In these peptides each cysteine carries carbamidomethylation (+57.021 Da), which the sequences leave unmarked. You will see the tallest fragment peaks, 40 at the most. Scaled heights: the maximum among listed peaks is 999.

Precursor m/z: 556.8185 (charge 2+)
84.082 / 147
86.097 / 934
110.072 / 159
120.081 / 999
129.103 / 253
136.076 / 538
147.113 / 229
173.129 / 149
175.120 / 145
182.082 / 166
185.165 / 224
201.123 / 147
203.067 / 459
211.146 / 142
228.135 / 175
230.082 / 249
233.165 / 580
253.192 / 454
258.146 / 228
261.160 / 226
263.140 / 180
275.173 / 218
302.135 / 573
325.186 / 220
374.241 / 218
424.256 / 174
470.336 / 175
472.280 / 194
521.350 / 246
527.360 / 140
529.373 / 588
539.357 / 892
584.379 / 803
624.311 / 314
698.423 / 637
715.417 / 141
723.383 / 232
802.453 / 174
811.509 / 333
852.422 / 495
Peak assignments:
y1+	147.113
y2+	275.173
y3+	374.241
y5+	584.379
y6+	698.423
y7+	811.509
b2+	203.067
b3+	302.135
y1-H2O+	129.103
y2-NH3+	258.146
int. INP	325.186
int. VINP	424.256
imm K-NH3	84.082
imm L/I	86.097
Possible identities:
1. SDVINPLVQK	99%
Chemical formula: C49H85N13O16 | Calculated mass: 1111.6237 Da | Error: -1.1 ppm | Intensity explained: 40% | Protein match: Tetratricopeptide repeat and J domain-containing co-chaperone DNJ1 (SMACR_08314, A0A8S8ZQ28) | Position in protein: 377-386 | Observed mass: 1111.622 Da | Order taken from the database: S1-D2, P6-L7

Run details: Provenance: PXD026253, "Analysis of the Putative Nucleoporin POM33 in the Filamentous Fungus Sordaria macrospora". Biological source: Sordaria macrospora. Sample details: material: mycelium; medium: biomalt maize medium (BMM), liquid; time: 3 days growth; extract: anti-TagRFP-T pulldown, in-gel tryptic digest. The digesting enzyme was trypsin. Which instrument? Q Exactive HF. Fragment peaks have been charge-reduced to 1+ wherever their charge could be determined.